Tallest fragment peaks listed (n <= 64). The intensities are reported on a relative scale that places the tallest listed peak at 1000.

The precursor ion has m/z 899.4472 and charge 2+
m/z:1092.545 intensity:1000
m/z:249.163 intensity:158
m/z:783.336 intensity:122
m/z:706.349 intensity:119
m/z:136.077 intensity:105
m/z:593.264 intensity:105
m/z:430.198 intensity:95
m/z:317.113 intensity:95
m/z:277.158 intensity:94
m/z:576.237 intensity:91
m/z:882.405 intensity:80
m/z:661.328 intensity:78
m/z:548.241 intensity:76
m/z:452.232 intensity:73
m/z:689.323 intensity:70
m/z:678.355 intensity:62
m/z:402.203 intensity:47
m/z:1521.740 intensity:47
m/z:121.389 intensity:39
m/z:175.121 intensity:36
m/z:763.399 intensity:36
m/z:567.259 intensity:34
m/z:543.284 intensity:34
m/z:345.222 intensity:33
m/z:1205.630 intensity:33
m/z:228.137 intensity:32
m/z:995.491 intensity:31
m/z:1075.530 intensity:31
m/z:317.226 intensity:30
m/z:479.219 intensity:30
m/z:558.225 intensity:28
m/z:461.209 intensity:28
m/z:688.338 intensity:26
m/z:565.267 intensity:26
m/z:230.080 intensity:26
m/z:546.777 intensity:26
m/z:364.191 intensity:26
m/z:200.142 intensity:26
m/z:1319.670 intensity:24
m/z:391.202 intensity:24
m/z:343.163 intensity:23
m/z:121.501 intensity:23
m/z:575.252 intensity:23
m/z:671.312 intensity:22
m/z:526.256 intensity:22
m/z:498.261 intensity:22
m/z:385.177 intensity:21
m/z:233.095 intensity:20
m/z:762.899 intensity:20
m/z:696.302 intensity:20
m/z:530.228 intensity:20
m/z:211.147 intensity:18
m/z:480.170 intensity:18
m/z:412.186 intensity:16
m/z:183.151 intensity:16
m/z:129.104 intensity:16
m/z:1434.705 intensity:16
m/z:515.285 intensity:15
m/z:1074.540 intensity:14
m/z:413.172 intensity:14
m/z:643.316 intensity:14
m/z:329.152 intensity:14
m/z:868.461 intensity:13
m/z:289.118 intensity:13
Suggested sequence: YLSDNIPIVSEDNYR (confident, 99%)
Elemental formula: C79H120N20O28
Mass error: +12.1 ppm
Share of listed intensity explained: 79%
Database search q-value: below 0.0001
Labelled peaks: 136.077 Y immonium; 175.121 y1; 183.151 int. IP-CO; 200.142 int. NI-CO; 211.147 int. IP; 228.137 int. NI; 230.080 int. DN; 249.163 a2; 277.158 b2; 317.113 int. SDN; 343.163 int. DNI; 364.191 b3; 430.198 int. LSDN; 452.232 y3; 461.209 b4-H2O; 479.219 b4; 546.777 y9^2+; 565.267 a5; 567.259 y4; 575.252 b5-H2O; 576.237 b5-NH3; 593.264 b5; 678.355 a6; 688.338 b6-H2O; 689.323 b6-NH3; 696.302 y5; 706.349 b6; 783.336 y6; 882.405 y7; 995.491 y8; 1074.540 y9-H2O; 1092.545 y9; 1205.630 y10; 1319.670 y11; 1434.705 y12; 1521.740 y13

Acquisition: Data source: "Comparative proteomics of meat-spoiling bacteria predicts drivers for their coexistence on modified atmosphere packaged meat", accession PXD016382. The sample: material: bacterial cells; medium: meat simulation medium; time: exponential growth phase. Digestion enzyme: trypsin. Fragmentation by HCD; spectra measured on Q Exactive HF-X.